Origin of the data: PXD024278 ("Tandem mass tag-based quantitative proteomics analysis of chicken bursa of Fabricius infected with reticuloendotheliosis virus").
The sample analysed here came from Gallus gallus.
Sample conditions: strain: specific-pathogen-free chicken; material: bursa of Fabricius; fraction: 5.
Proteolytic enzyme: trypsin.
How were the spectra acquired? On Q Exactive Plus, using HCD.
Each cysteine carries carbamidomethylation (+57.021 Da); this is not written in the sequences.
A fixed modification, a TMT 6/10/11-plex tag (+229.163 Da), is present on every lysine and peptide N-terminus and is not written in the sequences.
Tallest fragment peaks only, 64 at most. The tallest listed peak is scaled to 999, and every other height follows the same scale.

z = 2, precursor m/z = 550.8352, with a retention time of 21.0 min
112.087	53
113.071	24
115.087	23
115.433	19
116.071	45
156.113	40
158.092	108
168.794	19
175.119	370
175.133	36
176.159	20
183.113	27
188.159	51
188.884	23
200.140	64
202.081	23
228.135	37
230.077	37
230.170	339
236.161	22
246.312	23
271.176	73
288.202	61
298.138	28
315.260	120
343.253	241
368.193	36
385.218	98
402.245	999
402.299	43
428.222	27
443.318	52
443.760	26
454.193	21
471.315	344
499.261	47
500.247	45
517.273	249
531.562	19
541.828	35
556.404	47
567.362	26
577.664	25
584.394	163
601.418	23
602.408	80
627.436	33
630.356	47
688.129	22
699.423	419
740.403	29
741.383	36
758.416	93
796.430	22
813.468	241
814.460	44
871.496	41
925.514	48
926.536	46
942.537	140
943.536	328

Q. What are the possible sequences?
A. {"LQLN[Deamidated]NLR": 0.99}

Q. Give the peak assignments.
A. 112.087 is imm. R-NH3; 158.092 is y1-NH3; 175.119 is y1; 200.140 is int. NL-CO; 202.081 is int. N[Deamidated]N-CO; 228.135 is int. NL; 230.077 is int. N[Deamidated]N; 230.170 is cleaved tag; 271.176 is y2-NH3; 288.202 is y2; 315.260 is a1; 343.253 is b1; 385.218 is y3-NH3; 402.245 is y3; 443.318 is a2; 471.315 is b2; 499.261 is y4-H2O; 500.247 is y4-NH3; 517.273 is y4; 541.828 is precursor-H2O^2; 556.404 is a3; 567.362 is b3-NH3; 584.394 is b3; 630.356 is y5; 699.423 is b4; 741.383 is y6-NH3; 758.416 is y6; 796.430 is b5-NH3; 813.468 is b5; 926.536 is b6

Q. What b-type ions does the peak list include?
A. b1, b2, b3, b4, b5 and b6.

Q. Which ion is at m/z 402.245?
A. m/z: 402.245 | Ion: y3 | Description: the last 3 residues (NLR), charge 1+

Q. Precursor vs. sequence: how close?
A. Theoretical m/z 550.8349; mass error +0.5 ppm.

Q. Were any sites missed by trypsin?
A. None.